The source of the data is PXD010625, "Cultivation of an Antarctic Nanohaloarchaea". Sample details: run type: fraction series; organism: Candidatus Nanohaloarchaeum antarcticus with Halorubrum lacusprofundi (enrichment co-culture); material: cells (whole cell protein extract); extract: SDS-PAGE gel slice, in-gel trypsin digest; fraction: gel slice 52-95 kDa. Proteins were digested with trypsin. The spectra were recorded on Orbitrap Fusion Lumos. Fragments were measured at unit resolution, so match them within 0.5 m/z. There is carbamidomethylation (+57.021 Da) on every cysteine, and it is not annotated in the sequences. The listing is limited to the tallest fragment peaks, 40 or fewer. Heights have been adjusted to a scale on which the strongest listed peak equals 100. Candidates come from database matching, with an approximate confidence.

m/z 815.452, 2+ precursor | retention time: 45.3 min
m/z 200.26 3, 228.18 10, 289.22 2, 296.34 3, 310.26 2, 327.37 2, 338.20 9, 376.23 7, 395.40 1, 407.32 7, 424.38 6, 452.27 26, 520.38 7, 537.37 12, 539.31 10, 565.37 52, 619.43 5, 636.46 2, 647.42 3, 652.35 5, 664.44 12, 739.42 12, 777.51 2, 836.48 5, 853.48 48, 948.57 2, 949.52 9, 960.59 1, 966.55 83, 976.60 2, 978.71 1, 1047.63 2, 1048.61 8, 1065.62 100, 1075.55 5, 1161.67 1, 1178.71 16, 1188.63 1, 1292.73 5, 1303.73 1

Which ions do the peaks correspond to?
289.22: y2
376.23: y3
539.31: y4
652.35: y5
739.42: y6
853.48: y7
966.55: y8
1065.62: y9
1178.71: y10
1292.73: y11
338.20: b3
452.27: b4
565.37: b5
664.44: b6
777.51: b7
836.48: y7-17
948.57: y8-18
949.52: y8-17
1047.63: y9-18
1048.61: y9-17
1161.67: y10-17
647.42: b6-17
960.59: b9-18
310.26: a3
424.38: a4
537.37: a5
636.46: a6

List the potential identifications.
(-17.03)-QLLNIVINSLYSNR
Match probability: 99%